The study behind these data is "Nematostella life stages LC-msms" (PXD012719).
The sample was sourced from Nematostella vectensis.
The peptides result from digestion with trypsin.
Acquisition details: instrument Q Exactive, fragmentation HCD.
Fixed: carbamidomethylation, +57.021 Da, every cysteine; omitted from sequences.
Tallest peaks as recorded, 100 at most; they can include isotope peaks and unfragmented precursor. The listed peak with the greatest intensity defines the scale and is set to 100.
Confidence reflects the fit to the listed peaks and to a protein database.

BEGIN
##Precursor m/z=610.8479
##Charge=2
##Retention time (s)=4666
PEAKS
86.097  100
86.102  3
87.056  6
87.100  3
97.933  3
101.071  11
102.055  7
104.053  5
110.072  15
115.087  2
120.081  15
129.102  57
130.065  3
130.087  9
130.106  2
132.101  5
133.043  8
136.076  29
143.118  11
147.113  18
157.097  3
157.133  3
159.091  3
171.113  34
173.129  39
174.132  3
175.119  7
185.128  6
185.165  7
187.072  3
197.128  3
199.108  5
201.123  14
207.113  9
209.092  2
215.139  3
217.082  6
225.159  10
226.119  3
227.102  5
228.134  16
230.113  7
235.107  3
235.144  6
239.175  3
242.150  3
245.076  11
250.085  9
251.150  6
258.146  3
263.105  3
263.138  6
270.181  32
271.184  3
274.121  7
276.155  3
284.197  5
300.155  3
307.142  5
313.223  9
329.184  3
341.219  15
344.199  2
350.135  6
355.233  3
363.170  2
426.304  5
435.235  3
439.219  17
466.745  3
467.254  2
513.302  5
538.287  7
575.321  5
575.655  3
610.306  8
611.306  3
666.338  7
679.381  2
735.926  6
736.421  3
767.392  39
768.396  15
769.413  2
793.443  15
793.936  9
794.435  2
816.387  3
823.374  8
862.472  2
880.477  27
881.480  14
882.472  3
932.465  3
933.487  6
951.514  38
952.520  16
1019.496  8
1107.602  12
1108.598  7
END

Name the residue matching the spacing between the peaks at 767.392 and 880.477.
The observed gap, 113.085, agrees with the residue mass of leucine or isoleucine (L/I), 113.084.

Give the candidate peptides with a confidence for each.
LGVALTQVYEK, probability 99%

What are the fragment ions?
86.097 → immonium L/I
129.102 → y1-18
767.392 → y6
951.514 → y8
171.113 → b2
270.181 → b3
136.076 → immonium Y
880.477 → y7
147.113 → y1
439.219 → y3
952.520 → y8 M+1
228.134 → QV internal
341.219 → b4
768.396 → y6 M+1
881.480 → y7 M+1
1107.602 → y10
101.071 → immonium Q
143.118 → a2
130.087 → y1-17
313.223 → a4
230.113 → TQ internal
102.055 → immonium E
1108.598 → y10 M+1
538.287 → y4
235.144 → VY-28 internal
263.138 → VY internal
185.128 → AL internal
284.197 → VAL internal
276.155 → y2
215.139 → LT internal
157.097 → GV internal
258.146 → y2-18
157.133 → AL-28 internal
87.100 → immonium L/I M+1
271.184 → b3 M+1
197.128 → LT-18 internal
329.184 → TQV internal
467.254 → y8-18^2
130.106 → y1-18 M+1
862.472 → y7-18

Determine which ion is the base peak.
Peak at m/z 86.097, assigned immonium L/I: the immonium ion of leucine or isoleucine.

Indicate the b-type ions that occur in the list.
b2, b3 and b4.

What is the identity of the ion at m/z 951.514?
The signal at m/z 951.514 corresponds to y8, namely the last 8 residues (ALTQVYEK), charge 1+.

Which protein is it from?
K Homology domain-containing protein (NEMVEDRAFT_v1g211503, A7SFJ6), residues 329 to 339.